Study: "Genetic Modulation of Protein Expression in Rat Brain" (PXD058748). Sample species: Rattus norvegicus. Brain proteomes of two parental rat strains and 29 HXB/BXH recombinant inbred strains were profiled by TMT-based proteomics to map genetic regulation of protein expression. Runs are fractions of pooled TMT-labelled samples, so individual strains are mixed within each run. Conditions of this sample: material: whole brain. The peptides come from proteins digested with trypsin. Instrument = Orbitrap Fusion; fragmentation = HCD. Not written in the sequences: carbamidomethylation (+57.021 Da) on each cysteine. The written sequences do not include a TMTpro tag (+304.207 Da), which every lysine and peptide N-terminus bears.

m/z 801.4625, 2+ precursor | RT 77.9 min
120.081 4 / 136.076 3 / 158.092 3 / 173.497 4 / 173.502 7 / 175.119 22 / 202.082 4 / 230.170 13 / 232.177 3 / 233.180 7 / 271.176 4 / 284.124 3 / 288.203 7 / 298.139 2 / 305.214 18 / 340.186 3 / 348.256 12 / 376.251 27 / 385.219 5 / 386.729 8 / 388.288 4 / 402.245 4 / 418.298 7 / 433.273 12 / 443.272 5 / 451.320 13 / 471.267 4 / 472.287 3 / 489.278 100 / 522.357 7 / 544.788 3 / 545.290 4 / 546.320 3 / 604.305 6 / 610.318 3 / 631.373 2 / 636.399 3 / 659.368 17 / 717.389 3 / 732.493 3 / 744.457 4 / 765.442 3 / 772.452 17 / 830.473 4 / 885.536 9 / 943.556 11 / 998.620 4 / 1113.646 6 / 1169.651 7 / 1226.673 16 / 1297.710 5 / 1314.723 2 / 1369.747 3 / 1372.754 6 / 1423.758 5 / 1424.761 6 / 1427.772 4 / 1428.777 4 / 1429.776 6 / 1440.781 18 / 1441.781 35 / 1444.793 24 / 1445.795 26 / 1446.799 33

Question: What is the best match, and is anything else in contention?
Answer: AGPELLLDSNIR (prob. 99%)

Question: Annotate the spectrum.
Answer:
- y_1-NH3, 158.092
- y_1, 175.119
- int(SN), 202.082
- y_2-NH3, 271.176
- int(GPE), 284.124
- y_2, 288.203
- whole tag, 305.214
- int(PEL), 340.186
- a_1, 348.256
- b_1, 376.251
- y_3-NH3, 385.219
- y_3, 402.245
- b_2, 433.273
- y_4-H2O, 471.267
- y_4, 489.278
- y_5, 604.305
- a_4, 631.373
- b_4, 659.368
- y_6, 717.389
- a_5, 744.457
- b_5, 772.452
- y_7, 830.473
- b_6, 885.536
- y_8, 943.556
- b_7, 998.620
- b_8, 1113.646
- y_10, 1169.651
- y_11, 1226.673
- b_10, 1314.723

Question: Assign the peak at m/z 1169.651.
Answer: The signal at m/z 1169.651 corresponds to y_10, namely the last 10 residues (PELLLDSNIR), charge 1+.

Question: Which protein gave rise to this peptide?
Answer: ER membrane protein complex subunit 3 (Emc3, Q5U2V8), residues 2 to 13.

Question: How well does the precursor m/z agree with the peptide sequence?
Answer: With a calculated m/z of 801.4627, the error comes to -0.3 ppm.

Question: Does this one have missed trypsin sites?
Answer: No missed cleavages.